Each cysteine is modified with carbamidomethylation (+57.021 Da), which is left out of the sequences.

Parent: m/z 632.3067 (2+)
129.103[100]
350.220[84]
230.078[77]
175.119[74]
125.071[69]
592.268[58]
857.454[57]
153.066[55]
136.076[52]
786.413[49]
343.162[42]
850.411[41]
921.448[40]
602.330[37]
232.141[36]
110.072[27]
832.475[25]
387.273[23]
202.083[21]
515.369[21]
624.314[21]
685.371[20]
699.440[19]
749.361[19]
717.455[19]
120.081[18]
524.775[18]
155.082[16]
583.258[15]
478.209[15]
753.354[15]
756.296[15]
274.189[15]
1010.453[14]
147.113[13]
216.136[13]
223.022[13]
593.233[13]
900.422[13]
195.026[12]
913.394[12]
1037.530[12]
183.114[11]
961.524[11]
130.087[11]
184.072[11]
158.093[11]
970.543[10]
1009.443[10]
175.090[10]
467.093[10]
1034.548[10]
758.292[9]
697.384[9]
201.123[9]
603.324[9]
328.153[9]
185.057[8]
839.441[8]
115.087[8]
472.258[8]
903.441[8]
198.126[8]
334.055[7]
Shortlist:
- NDLATM[Oxidation]GEQLR	99%
Mods: oxidation on M6 | Theoretical neutral mass: 1262.5925 Da | Precursor error: +5.0 ppm | Share of listed intensity explained: 31% | Cleavages seen: 6 of 10 | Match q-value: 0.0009 | Protein's organism: Homo sapiens | Precursor neutral mass: 1262.599 Da
Peak identities:
* 175.119 = y1 +R
* 602.330 = y5
* 749.361 = y6 +M[Oxidation]
* 850.411 = y7 +T
* 921.448 = y8 +A
* 230.078 = b2 +ND
* 343.162 = b3 +L
* 158.093 = y1-NH3
* 786.413 = y7-CH4SO
* 857.454 = y8-CH4SO
* 903.441 = y8-H2O
* 202.083 = a2

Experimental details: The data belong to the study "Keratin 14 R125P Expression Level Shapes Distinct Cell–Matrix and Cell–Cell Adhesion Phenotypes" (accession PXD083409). The sample was obtained from Homo sapiens. Conditions of this sample: material: integrin adhesion complexes from keratinocytes; time: 72 h culture; extract: DTBP-crosslinked integrin adhesion complex isolation, in-gel trypsin digestion. Proteolytic enzyme: trypsin. The experiment used Q Exactive HF as its mass spectrometer.